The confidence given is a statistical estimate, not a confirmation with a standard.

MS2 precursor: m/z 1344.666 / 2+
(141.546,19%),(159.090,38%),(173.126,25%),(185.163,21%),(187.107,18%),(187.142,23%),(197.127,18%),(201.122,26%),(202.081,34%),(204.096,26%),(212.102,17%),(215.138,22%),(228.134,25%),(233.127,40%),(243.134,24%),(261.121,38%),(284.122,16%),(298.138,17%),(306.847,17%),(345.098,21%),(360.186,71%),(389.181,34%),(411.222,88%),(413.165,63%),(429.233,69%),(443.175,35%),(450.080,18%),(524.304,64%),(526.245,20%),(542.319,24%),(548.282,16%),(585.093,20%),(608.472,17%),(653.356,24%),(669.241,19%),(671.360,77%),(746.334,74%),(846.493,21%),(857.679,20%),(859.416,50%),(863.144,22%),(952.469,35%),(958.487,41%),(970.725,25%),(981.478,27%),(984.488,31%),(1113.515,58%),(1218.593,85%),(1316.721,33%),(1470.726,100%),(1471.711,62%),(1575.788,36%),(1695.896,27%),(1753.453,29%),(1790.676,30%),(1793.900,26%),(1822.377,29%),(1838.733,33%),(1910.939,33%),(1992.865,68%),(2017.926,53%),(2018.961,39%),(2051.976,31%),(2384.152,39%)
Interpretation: LDVTIEPSEEPLFPADELYGIVGAN (prob. 0.90)
Calculated mass: 2687.3218 Da
Share of listed intensity explained: 42%
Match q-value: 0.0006
From protein: Methylcrotonoyl-CoA carboxylase beta chain, mitochondrial (MCCC2, Q9HCC0)
Taxon: Homo sapiens
Observed mass: 2687.317 Da
Termini: one end was not made by the enzyme
Residues whose order the peaks leave open: L1-T4, P7-E9, P11-F13, P14-I21, A24-N25
Assignments:
201.12 → a2
204.10 → y2
228.13 → internal VGA
261.12 → y3
284.12 → internal PAD
360.19 → y4
411.22 → b4-H2O
413.17 → internal PADE
429.23 → b4
443.18 → internal EPSE
524.30 → b5-H2O
526.25 → internal PADEL
542.32 → b5
653.36 → b6-H2O
671.36 → b6
984.49 → b9
1113.52 → b10
1218.59 → y12
1470.73 → b13
1575.79 → y15

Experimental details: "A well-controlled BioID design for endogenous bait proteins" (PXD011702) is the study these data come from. Derived from Homo sapiens. The sample: strain: HCT116; material: cells; treatment: doxorubicin and biotin; dose: doxorubicin 1 µM; biotin 50 µM; time: 24 h; medium: McCoy's 5A with dialyzed FBS; extract: streptavidin enrichment of biotinylated proteins. Protease for the digest: trypsin. The instrument used was Q Exactive. The software merged each recognised isotope cluster into one peak at charge 1.